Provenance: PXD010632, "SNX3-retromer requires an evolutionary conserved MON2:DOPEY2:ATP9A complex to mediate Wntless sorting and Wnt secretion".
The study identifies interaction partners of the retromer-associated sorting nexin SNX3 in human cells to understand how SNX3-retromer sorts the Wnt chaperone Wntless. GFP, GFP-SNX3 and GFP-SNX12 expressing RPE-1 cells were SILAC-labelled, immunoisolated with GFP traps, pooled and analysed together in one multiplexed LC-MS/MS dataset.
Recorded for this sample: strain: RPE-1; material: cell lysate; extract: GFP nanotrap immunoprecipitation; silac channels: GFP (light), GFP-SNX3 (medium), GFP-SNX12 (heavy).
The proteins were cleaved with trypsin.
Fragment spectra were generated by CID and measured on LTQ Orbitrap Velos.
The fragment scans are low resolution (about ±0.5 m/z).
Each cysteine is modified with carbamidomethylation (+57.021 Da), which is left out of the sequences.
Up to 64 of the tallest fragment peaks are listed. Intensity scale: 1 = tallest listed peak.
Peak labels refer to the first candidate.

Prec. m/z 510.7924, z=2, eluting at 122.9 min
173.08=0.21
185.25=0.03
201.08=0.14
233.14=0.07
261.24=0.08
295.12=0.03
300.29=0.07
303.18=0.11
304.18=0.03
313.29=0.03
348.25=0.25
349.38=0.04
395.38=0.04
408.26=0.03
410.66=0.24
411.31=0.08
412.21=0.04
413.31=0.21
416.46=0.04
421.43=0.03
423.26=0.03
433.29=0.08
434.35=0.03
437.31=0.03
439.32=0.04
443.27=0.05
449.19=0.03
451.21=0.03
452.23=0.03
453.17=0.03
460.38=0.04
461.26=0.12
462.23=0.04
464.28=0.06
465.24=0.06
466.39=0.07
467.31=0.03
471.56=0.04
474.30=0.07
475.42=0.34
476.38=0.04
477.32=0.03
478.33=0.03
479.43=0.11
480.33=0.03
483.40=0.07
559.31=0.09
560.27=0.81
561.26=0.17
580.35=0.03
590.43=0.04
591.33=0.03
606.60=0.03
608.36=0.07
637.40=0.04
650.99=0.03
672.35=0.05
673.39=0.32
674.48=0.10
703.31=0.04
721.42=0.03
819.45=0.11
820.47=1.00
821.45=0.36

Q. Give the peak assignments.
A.
173.08 → a2
185.25 → y1
201.08 → b2
300.29 → y2
348.25 → b3
410.66 → y6++
413.31 → y3
433.29 → a4
443.27 → b4-H2O
461.26 → b4
462.23 → b4 13C
560.27 → y4
561.26 → y4 13C
580.35 → a5
590.43 → b5-H2O
608.36 → b5
673.39 → y5
674.48 → y5 13C
721.42 → b6
820.47 → y6
821.45 → y6 13C

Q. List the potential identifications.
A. SIFLFLDR(+10) 99%

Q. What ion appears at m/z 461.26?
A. m/z 461.26 is labelled b4, which refers to the first 4 residues (SIFL), charge 1+.

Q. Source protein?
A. Cullin-4A (CUL4A, Q13619), residues 151 to 158; the same sequence is also encoded elsewhere (other genes: 1).

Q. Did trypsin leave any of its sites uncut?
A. Missed cleavages: none.